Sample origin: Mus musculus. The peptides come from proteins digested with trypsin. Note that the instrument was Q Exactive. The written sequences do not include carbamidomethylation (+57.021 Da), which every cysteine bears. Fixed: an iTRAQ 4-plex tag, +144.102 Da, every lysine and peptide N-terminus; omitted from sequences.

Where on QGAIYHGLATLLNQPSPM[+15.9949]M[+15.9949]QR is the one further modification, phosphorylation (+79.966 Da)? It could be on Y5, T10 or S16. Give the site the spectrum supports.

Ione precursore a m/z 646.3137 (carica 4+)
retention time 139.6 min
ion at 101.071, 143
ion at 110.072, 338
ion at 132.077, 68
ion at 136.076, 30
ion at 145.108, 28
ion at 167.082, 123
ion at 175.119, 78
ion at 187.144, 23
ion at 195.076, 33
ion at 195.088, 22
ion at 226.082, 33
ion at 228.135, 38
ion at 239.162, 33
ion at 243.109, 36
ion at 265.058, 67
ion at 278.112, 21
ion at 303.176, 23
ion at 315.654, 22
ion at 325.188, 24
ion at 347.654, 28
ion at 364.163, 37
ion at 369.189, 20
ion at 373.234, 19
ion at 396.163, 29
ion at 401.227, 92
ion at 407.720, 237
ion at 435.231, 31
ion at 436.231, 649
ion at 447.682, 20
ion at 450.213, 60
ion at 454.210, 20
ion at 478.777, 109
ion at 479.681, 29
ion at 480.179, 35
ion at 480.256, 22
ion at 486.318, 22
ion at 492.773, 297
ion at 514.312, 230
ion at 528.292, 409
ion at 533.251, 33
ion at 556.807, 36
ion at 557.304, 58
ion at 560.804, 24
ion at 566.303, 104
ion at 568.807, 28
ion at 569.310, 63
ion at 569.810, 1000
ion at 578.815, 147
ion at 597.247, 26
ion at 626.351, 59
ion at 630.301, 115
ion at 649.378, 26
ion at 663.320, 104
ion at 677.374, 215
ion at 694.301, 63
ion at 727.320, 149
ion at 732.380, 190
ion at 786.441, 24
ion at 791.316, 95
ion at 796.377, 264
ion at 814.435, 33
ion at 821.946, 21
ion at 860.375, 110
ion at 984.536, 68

A modification at S16 accounts for y7++ at 479.681 and b10++ at 578.815, whereas one at T10 does not. Placement on S16 fits b7++ at 436.231, b8++ at 492.773 and b9++ at 528.292; placement on Y5 does not. The answer is S16, corresponding to QGAIYHGLATLLNQPS[+79.9663]PM[+15.9949]M[+15.9949]QR.

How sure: 98%
Fragment annotation: b10-H2O++ (569.810), b7++ (436.231), b9++ (528.292), imm H (110.072), b8++ (492.773), b6++ (407.720), b4 (514.312), b5 (677.374), b10++ (578.815), imm Q (101.071), y5-CH4SO (630.301), y7-H3PO4 (860.375), b3 (401.227), y1 (175.119), b8 (984.536), int. PS[+79.9663] (265.058), y5 (694.301), y3 (450.213), b11-H2O++ (626.351), int. LN (228.135), int. NQ (243.109), y7++ isotope (480.179), y4-CH4SO (533.251), b6 (814.435), imm Y (136.076), y7++ (479.681), cleaved tag (145.108), y5++ (347.654), y4 (597.247), a5 (649.378), a6 (786.441), y2 (303.176), a4 (486.318), int. HG (195.088), y5-CH4SO++ (315.654), y7-CH4SO++ (447.682), a3 (373.234)